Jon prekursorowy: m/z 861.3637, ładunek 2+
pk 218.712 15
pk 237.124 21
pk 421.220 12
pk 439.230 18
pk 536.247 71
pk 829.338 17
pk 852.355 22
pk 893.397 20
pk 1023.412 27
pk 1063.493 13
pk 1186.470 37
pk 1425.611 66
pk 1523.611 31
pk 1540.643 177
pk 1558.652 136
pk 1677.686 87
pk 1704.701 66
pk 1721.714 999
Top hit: TYRDYGHSSSRDDY
ID confidence: 90%
Could also be: n/a
Modifications: none
Mass error: +3.0 ppm
Share of listed intensity explained: 82%
Cleavages seen: 6 of 13
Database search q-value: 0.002
Ions assigned:
pk 218.712 15 [?]
pk 237.124 21 [a2]
pk 421.220 12 [b3]
pk 439.230 18 [?]
pk 536.247 71 [b4]
pk 829.338 17 [y7]
pk 852.355 22 [prec-H2O(2+)]
pk 893.397 20 [b7]
pk 1023.412 27 [y9]
pk 1063.493 13 [?]
pk 1186.470 37 [y10]
pk 1425.611 66 [b12]
pk 1523.611 31 [b13-NH3]
pk 1540.643 177 [b13]
pk 1558.652 136 [?]
pk 1677.686 87 [?]
pk 1704.701 66 [?]
pk 1721.714 999 [prec]

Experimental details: The specimen is from Homo sapiens. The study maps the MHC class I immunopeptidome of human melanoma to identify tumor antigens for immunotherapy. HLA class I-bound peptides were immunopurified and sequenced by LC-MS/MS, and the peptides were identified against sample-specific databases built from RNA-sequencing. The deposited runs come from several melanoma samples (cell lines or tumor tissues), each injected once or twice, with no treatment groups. Recorded for this sample: extract: MHC class I immunoprecipitated peptides. Prep note: protease digestion skipped. MS used: orbitrap.